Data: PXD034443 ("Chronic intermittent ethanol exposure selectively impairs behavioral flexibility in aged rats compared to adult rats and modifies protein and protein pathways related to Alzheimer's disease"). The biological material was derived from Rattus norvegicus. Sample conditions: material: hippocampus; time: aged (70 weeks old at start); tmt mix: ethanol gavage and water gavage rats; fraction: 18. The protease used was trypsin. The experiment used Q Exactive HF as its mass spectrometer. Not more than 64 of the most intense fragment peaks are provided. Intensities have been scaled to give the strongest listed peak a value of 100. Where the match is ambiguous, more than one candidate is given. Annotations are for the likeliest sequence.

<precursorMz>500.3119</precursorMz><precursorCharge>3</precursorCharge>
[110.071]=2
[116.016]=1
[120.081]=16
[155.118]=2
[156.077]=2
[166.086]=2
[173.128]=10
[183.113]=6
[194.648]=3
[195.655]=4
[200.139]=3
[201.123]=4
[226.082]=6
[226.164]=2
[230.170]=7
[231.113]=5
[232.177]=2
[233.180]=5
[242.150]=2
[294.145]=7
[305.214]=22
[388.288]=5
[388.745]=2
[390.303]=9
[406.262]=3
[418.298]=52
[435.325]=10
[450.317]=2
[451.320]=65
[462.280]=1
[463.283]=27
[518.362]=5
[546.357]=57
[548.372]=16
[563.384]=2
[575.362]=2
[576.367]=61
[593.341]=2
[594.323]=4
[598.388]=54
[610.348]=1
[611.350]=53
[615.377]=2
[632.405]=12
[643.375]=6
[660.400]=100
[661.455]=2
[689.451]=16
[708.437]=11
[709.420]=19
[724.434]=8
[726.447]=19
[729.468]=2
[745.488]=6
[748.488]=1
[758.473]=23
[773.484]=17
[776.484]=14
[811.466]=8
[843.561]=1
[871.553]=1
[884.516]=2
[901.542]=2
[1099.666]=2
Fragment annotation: y1 +K(tmtpro) (451.320) | y1^2 (226.164) | y2 +F (598.388) | y3 +Q (726.447) | b1 +(tmtpro)-L (418.298) | b2 +Q (546.357) | b3 +N (660.400) | b4 +I (773.484) | b5 +Q (901.542) | y3-18 (708.437) | y3-17 (709.420) | b3-17 (643.375) | b5-17 (884.516) | a1 (390.303) | a2 (518.362) | a3 (632.405) | a4 (745.488) | int(IQ) (242.150) | immonium F (120.081) | intact tag (305.214)
Candidate sequences: {"(tmtpro)-LQNIQFK(tmtpro)": "secure, 99%"}
Modified residues: a TMTpro tag on the N-terminus and a TMTpro tag on K7 | Formula: C57[13C]14H117N13[15N]4O17 | Mass error: -1.7 ppm | Intensity explained: 58% | Measured neutral mass: 1497.914 Da | Stretches of unproven order: none